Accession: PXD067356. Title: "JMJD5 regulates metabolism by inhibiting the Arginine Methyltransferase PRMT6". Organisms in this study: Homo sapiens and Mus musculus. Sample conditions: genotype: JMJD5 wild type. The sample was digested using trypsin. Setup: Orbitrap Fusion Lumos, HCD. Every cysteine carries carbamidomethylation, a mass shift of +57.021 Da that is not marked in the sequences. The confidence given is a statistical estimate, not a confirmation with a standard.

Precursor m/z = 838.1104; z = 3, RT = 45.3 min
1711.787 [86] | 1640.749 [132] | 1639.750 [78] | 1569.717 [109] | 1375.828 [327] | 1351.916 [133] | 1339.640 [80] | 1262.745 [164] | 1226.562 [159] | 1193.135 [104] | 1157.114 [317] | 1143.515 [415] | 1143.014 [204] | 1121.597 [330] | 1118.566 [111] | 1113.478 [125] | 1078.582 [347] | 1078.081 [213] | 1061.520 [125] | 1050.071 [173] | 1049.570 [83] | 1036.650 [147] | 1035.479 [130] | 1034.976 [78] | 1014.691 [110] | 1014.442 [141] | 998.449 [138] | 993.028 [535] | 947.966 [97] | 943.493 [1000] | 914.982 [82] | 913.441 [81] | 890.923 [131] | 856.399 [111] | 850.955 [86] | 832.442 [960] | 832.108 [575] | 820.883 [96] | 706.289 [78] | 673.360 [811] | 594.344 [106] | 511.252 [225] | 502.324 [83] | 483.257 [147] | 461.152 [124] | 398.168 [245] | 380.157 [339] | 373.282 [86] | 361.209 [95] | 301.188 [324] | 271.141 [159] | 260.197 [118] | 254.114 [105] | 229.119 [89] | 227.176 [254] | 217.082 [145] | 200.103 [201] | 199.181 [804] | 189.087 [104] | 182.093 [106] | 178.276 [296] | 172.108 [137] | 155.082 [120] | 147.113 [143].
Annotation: 943.493 (y17++), 832.442 (parent-NH3+++), 199.181 (internal LI-CO), 832.108 (parent-H2O+++), 993.028 (y18++), 1078.582 (y20++ iso1), 1121.597 (y21++), 1157.114 (y22++), 227.176 (internal LI), 398.168 (b5-NH3), 511.252 (b6-NH3), 1078.081 (y20++), 200.103 (b2), 1050.071 (y19++ iso1), 271.141 (b3), 147.113 (y1), 172.108 (a2), 890.923 (b18-H2O++), 1061.520 (b21-H2O++), 260.197 (y2), 1118.566 (b22-NH3++), 182.093 (b2-H2O), 254.114 (b3-NH3), 947.966 (b19-NH3++), 229.119 (internal VE), 373.282 (y3), 850.955 (y15++), 502.324 (y4), 1049.570 (y19++), 914.982 (y16++)
Peptide: QAASGLVGQENAREACGVIVELIK
Reliability: 0.99
Mods: only the fixed ones; Monoisotopic mass: 2511.3115 Da; Mass error: -0.9 ppm; Matched intensity: 58%